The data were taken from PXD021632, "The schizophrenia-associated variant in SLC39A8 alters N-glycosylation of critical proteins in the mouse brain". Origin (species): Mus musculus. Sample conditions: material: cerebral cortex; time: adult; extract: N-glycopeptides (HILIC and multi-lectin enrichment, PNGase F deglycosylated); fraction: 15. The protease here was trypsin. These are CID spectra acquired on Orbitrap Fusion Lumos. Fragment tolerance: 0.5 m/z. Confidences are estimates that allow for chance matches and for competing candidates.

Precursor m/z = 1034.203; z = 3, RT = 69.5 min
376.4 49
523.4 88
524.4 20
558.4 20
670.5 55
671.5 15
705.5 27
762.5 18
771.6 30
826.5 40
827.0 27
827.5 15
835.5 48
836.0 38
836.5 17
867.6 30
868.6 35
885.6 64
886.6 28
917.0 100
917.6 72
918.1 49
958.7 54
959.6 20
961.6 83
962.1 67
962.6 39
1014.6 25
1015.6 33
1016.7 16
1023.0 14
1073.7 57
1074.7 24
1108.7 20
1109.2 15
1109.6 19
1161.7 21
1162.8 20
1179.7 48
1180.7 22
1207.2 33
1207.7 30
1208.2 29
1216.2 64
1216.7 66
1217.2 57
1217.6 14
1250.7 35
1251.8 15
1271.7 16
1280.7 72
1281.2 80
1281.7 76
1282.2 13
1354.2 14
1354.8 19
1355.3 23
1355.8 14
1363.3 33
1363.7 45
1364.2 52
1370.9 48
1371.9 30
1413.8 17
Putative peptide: (tmt)-TQVFGPVDPTVN(deam)TTYAFFNTFFK(tmt) (strong)
Modifications: a TMT 6/10/11-plex tag on the N-terminus, deamidation on N12 and a TMT 6/10/11-plex tag on K23; Molecular formula: C143[13C]8H216N28[15N]2O40; Bond coverage: 15 of 22; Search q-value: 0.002; Protein: Beta-hexosaminidase subunit beta (Hexb, P20060); Taxon: Mus musculus; Measured neutral mass: 3099.587 Da; Order not fixed by the main ion series: T1-V3, P6-V7, P9-T10, N12-T14
Ions assigned:
376.4 49 y1
523.4 88 y2
524.4 20 y2 iso1
558.4 20 b3
670.5 55 y3
671.5 15 y3 iso1
705.5 27 b4
762.5 18 b5
771.6 30 y4
826.5 40 unassigned
827.0 27 unassigned
827.5 15 unassigned
835.5 48 b14-H2O++
836.0 38 unassigned
836.5 17 unassigned
867.6 30 y5-H2O
868.6 35 unassigned
885.6 64 y5
886.6 28 y5 iso1
917.0 100 b15-H2O++
917.6 72 unassigned
918.1 49 unassigned
958.7 54 b7
959.6 20 b7 iso1
961.6 83 b16++
962.1 67 unassigned
962.6 39 unassigned
1014.6 25 y15++ or y6-H2O
1015.6 33 unassigned
1016.7 16 unassigned
1023.0 14 unassigned
1073.7 57 b8
1074.7 24 b8 iso1
1108.7 20 b18++
1109.2 15 unassigned
1109.6 19 unassigned
1161.7 21 unassigned
1162.8 20 unassigned
1179.7 48 y7
1180.7 22 y7 iso1
1207.2 33 b20-H2O++
1207.7 30 unassigned
1208.2 29 unassigned
1216.2 64 b20++
1216.7 66 unassigned
1217.2 57 unassigned
1217.6 14 unassigned
1250.7 35 y8
1251.8 15 y8 iso1
1271.7 16 b10
1280.7 72 b21-H2O++
1281.2 80 unassigned
1281.7 76 unassigned
1282.2 13 unassigned
1354.2 14 b22-H2O++
1354.8 19 unassigned
1355.3 23 unassigned
1355.8 14 unassigned
1363.3 33 b22++
1363.7 45 unassigned
1364.2 52 unassigned
1370.9 48 b11
1371.9 30 b11 iso1
1413.8 17 y9